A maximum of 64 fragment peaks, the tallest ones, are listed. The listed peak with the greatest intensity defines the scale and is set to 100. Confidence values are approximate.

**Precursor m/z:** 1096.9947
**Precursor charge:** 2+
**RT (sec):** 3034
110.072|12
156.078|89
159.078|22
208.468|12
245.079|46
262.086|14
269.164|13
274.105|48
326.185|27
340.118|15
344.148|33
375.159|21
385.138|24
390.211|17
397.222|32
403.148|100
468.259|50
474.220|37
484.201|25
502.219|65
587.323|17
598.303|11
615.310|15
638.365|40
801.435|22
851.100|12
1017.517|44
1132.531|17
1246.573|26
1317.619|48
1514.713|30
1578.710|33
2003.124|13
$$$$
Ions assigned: 156.078 = y1, 269.164 = y2, 326.185 = y3, 397.222 = y4, 468.259 = y5, 638.365 = y7, 801.435 = y8, 1017.517 = y10, 1132.531 = y11, 1246.573 = y12, 1317.619 = y13, 1578.710 = y15, 159.078 = b2, 274.105 = b3, 403.148 = b4, 502.219 = b5, 615.310 = b6, 385.138 = b4-H2O, 484.201 = b5-H2O, 474.220 = a5, 245.079 = internal DE, 262.086 = internal NM[+15.9949], 344.148 = internal DEV, 110.072 = H immonium
Sequences that fit:
1. SADEVINM[+15.9949]ANDSEYGLAAGIH | 0.99
Modifications: oxidation on M8
Error: +2.6 ppm
Share of listed intensity explained: 86%
Cleavages seen: 16 of 20
Protein: Potassium-activated aldehyde dehydrogenase, mitochondrial (ALD4, P46367)
Precursor neutral mass: 2191.975 Da
Peptide ends: one end was not made by the enzyme
Residues the ladder does not order: S1-A2, N7-M8, S12-E13, G15-L16

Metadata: The sample derives from Saccharomyces cerevisiae. Conditions of this sample: material: mitochondria; genotype: fmp40 deletion; method: Orbitrap Exploris 480, DDA positive mode. For digestion, trypsin was used. Fragmented using HCD.